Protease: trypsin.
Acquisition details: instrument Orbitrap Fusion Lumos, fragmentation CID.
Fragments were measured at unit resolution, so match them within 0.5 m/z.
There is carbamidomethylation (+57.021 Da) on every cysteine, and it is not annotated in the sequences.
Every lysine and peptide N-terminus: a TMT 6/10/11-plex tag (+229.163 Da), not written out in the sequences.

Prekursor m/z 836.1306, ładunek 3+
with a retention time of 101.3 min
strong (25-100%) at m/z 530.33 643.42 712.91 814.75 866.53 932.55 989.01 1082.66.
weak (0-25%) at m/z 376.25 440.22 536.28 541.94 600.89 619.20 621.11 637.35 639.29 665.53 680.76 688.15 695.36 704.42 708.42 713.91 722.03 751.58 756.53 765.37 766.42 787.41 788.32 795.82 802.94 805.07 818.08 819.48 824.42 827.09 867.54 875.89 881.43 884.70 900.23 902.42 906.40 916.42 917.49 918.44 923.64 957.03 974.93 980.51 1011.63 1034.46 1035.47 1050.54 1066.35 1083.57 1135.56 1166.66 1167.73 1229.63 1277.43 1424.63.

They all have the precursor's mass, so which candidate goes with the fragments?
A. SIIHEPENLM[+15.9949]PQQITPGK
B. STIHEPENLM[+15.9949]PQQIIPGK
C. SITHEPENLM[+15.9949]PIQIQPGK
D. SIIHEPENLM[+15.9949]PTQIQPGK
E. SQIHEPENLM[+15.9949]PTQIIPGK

E. Matched b and y ions: 8 for A, 9 for B, 4 for C, 7 for D and 21 for E.

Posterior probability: 0.99
Interpreted peaks:
376.25 y1
530.33 y3
541.94 y8++
639.29 b9++
643.42 y4
695.36 b4
712.91 b10++
756.53 y5
824.42 b5
866.53 y6-H2O
875.89 b13++
884.70 y6
906.40 y14++
932.55 b14++
974.93 y15++
989.01 b15++
1050.54 b7
1066.35 b17++
1082.66 y8
1083.57 y8 iso1
1229.63 y9
1424.63 b10